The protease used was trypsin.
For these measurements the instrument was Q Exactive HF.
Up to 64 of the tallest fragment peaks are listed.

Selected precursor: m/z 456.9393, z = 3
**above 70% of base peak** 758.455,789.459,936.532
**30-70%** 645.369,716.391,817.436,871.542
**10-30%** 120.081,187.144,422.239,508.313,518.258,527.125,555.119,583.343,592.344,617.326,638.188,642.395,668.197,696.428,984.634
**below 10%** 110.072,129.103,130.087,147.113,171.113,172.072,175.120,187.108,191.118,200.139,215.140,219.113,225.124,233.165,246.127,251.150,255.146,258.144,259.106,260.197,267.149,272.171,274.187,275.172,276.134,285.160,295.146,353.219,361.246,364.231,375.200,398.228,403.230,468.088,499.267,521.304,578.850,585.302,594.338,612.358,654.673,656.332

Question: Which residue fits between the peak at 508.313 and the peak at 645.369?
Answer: Peak-to-peak difference 137.056; matches histidine (H), residue mass 137.059.

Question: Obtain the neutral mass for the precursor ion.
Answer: Computed: 1367.796 Da. Method: (m/z − 1.00728) × 3.

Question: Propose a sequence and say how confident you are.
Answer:
* GGVGNLILHFTLK	very high

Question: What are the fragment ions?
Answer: immonium H at 110.072 | immonium F at 120.081 | y1-H2O at 129.103 | y1-NH3 at 130.087 | y1 at 147.113 | y2 at 260.197 | y3 at 361.246 | internal LHFT at 499.267 | y4 at 508.313 | y5 at 645.369 | y6 at 758.455 | y7 at 871.542 | y8 at 984.634

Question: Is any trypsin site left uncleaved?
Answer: Missed sites: 0.

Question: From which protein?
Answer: DnaJ C terminal region domain-containing protein (BN1205_040530, B6KP07, Toxoplasma gondii), residues 1316 to 1328.

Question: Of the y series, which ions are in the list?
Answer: y1, y2, y3, y4, y5, y6, y7 and y8.

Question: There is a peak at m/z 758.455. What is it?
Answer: The ion y6 gives the peak at m/z 758.455; it corresponds to the last 6 residues (LHFTLK), charge 1+.